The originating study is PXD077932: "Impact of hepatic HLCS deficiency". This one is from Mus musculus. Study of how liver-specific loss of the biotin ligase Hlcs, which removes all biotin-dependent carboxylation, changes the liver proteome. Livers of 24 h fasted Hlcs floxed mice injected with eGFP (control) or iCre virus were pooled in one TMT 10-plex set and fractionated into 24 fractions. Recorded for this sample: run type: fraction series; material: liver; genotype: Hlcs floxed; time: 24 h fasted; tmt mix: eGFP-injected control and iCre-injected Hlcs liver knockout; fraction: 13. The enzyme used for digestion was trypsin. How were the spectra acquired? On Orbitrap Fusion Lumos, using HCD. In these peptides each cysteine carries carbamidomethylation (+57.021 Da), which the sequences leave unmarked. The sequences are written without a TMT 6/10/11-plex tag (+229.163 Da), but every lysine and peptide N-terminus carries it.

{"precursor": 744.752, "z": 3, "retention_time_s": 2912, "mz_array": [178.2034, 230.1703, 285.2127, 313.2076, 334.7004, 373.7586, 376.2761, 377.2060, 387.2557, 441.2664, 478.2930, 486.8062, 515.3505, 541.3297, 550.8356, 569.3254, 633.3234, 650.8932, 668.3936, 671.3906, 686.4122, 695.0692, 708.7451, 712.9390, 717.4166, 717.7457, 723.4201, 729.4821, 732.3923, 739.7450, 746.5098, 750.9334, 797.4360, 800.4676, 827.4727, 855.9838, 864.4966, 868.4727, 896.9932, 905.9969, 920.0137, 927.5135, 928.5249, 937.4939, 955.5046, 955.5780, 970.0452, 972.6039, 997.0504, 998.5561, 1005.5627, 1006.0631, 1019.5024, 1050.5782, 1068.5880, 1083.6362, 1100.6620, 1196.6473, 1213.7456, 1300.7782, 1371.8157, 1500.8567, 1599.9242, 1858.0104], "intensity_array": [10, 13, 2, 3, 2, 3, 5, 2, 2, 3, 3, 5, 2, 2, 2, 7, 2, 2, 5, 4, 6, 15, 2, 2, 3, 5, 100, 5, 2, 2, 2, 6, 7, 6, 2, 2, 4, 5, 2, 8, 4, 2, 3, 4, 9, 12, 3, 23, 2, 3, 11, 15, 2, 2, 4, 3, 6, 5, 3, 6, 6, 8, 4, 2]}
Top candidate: M(+15.99)QQVEASLQPETLRK (confident, 99%)
Modified residues: oxidation on M1; Molecular formula: C90[13C]8H168N24[15N]2O30S; Monoisotopic mass: 2231.2349 Da; Intensity explained: 73%; Bonds covered: 11 of 14; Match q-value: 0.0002; Observed mass: 2231.234 Da; Stretches of unproven order: P10-E11, T12-R14
Matched peaks:
376.28 y1
746.51 y4
373.76 y4^2
972.60 y6
486.81 y6^2
1100.66 y7
550.84 y7^2
1213.75 y8
1300.78 y9
650.89 y9^2
1371.82 y10
686.41 y10^2
1500.86 y11
750.93 y11^2
1599.92 y12
800.47 y12^2
864.50 y13^2
928.52 y14^2
377.21 b1
633.32 b3
732.39 b4
1019.50 b7
515.35 y2-17
729.48 y4-17
955.58 y6-17
478.29 y6-17^2
1083.64 y7-17
855.98 y13-17^2
920.01 y14-17^2
441.27 b2-64
569.33 b3-64
668.39 b4-64
797.44 b5-64
868.47 b6-64
955.50 b7-64
1068.59 b8-64
1196.65 b9-64
723.42 parent-64^3
230.17 tag ion